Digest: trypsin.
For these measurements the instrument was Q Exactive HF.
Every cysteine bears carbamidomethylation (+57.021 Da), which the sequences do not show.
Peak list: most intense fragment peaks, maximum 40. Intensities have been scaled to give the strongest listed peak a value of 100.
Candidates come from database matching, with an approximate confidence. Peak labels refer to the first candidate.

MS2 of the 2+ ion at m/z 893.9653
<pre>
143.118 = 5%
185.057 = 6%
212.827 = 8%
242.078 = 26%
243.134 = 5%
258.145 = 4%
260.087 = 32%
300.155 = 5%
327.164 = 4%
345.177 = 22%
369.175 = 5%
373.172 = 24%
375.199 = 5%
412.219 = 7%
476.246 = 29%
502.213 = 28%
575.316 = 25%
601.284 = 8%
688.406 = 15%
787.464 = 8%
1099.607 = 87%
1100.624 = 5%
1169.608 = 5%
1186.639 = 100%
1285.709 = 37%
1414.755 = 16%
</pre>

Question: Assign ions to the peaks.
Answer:
mz,ion
375.199,y4
476.246,y5
575.316,y6
688.406,y7
787.464,y8
1099.607,y11
1186.639,y12
1285.709,y13
1414.755,y14
260.087,b3
373.172,b4
502.213,b5
601.284,b6
1169.608,y12-NH3
185.057,b2-H2O
242.078,b3-H2O
345.177,a4
243.134,int. LE
258.145,int. SGL
300.155,int. GLE
412.219,int. PSQV

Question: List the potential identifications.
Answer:
1) DSGLEVSPSQVIVTNGGK [99%]

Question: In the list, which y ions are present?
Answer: y4, y5, y6, y7, y8, y11, y12, y13 and y14.